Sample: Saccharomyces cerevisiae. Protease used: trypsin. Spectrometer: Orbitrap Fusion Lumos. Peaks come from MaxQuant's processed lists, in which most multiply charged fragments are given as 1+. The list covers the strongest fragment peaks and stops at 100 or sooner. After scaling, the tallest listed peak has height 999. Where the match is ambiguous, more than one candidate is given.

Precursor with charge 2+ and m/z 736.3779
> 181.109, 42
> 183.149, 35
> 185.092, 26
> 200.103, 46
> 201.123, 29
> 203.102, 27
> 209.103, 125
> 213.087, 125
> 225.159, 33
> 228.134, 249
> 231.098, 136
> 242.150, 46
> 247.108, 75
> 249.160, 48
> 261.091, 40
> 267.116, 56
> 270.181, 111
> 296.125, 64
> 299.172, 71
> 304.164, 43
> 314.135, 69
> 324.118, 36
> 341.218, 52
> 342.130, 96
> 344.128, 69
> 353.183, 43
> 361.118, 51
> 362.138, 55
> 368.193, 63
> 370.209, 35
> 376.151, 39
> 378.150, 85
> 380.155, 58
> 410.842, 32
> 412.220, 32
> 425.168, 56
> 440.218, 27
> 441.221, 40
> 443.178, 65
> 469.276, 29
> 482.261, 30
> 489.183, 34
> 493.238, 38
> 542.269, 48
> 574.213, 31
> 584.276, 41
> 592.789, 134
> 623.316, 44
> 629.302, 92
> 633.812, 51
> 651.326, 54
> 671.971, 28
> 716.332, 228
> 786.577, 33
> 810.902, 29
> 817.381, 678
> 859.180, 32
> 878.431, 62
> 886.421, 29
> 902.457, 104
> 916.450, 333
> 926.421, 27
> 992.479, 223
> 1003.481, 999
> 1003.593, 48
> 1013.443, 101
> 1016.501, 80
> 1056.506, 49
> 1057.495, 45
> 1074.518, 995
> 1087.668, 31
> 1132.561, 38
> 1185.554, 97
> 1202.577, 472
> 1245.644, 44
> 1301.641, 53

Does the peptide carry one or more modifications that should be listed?
No modification to report.

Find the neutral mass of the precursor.
1470.741 Da, found by subtracting 1.00728 from the m/z and multiplying the difference by 2.

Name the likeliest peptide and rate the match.
GIVQASVTSSTHER 0.99

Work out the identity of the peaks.
1003.481: y(9)
1074.518: y(10)
817.381: y(7)
1202.577: y(11)
916.450: y(8)
228.134: internal VQ
716.332: y(6)
592.789: y(11)-H2O(2+)
270.181: b(3)
1185.554: y(11)-NH3
629.302: y(5)
299.172: internal VQA
651.326: y(12)(2+)
1301.641: y(12)
341.218: internal IVQ
1056.506: y(10)-H2O
542.269: y(4)
200.103: internal QA
1057.495: y(10)-NH3
304.164: y(2)
441.221: y(3)
493.238: y(9)-H2O(2+)
469.276: b(5)
201.123: internal VT

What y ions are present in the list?
y2, y3, y4, y5, y6, y7, y8, y9, y10, y11 and y12.